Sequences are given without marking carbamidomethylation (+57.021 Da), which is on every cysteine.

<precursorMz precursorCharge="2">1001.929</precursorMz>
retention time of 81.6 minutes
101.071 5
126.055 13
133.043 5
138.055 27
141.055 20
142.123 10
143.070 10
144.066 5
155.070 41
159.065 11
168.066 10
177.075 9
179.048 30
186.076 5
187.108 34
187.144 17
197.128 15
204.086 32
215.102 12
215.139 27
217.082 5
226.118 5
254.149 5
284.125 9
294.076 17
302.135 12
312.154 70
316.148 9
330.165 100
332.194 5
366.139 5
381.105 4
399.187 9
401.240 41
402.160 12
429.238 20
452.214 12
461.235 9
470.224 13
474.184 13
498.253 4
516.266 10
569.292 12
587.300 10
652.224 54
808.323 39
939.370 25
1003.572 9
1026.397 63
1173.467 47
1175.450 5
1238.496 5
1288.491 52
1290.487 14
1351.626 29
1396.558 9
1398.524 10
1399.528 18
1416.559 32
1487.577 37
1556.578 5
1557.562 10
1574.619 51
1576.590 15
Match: LTDVSAQDFSMRPSSSDC - confident, 99%
Elemental formula: C80H127N23O33S2
Theoretical neutral mass: 2001.8408 Da
Backbone bonds with an ion: 14 of 17
Species: Homo sapiens
Order not fixed by the main ion series: L1-T2, P13-S15
Ions assigned: b3 at 330.17; b3-H2O at 312.15; y9 at 1026.40; y6 at 652.22; y11 at 1288.49; y14 at 1574.62; y10 at 1173.47; a4 at 401.24; y7 at 808.32; y13 at 1487.58; internal VS at 187.11; y12 at 1416.56; y1 at 179.05; b12 at 1351.63; b2 at 215.14; y8 at 939.37; b4 at 429.24; y12-NH3 at 1399.53; a2 at 187.14; y2 at 294.08; b2-H2O at 197.13; internal PSSSD at 474.18; internal DVS at 302.14; b6-H2O at 569.29; internal DV at 215.10; internal SAQD at 402.16; b6 at 587.30; b5 at 516.27; y12-H2O at 1398.52; internal DVS-H2O at 284.13; internal TDV at 316.15; Imm-C(cam) at 133.04; Imm-Q at 101.07; internal TD at 217.08; b5-H2O at 498.25; y3 at 381.11

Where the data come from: The origin of the sample is Homo sapiens. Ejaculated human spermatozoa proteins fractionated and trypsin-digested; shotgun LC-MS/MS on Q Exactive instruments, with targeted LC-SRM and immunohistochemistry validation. Experimental condition: material: ejaculated spermatozoa. The peptide ions were fragmented by HCD.